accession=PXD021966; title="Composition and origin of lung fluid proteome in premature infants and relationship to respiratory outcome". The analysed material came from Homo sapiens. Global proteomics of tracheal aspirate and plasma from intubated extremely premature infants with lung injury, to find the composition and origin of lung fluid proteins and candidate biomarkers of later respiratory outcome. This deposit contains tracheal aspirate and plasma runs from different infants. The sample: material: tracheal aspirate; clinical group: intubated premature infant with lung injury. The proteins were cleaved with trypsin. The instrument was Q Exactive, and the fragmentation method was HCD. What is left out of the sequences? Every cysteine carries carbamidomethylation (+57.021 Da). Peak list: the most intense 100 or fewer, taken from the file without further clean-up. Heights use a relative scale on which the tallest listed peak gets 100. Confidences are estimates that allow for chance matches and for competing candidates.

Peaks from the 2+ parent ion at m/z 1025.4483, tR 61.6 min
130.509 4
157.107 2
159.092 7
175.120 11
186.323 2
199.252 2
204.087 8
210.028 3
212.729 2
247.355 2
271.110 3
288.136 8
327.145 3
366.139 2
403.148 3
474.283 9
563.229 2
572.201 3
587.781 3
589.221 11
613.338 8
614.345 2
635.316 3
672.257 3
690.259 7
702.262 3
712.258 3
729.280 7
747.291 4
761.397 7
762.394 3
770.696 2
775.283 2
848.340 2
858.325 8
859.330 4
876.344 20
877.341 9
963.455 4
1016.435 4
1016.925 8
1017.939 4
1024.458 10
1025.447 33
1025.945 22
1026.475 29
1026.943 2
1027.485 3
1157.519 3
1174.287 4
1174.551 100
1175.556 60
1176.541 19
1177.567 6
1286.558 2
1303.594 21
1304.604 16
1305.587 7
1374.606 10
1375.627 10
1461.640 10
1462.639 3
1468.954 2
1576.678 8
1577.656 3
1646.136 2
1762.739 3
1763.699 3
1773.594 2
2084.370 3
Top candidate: WTGEDSAEPNSDSAEWIR (prob. 0.99)
Theoretical neutral mass: 2048.8712 Da; Precursor error: +5.3 ppm; Explained intensity: 71%; Bond coverage: 10 of 17; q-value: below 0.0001; Peptide ends: one end was not made by the enzyme
What each peak is: 157.107 (y1-18) | 159.092 (immonium W) | 175.120 (y1) | 288.136 (b2) | 327.145 (b3-18) | 403.148 (internal TGED) | 474.283 (y3) | 587.781 (y10^2) | 589.221 (b5) | 729.280 (b7-18) | 747.291 (b7) | 761.397 (y6) | 762.394 (y6+i) | 848.340 (a8) | 858.325 (b8-18) | 859.330 (b8-18+i) | 876.344 (b8) | 877.341 (b8+i) | 963.455 (y8) | 1016.435 (precursor-18^2) | 1016.925 (precursor-17^2) | 1025.447 (precursor^2) | 1025.945 (precursor^2+i) | 1157.519 (y10-17) | 1174.551 (y10) | 1175.556 (y10+i) | 1286.558 (y11-17) | 1303.594 (y11) | 1304.604 (y11+i) | 1374.606 (y12) | 1461.640 (y13) | 1462.639 (y13+i) | 1576.678 (y14) | 1762.739 (y16)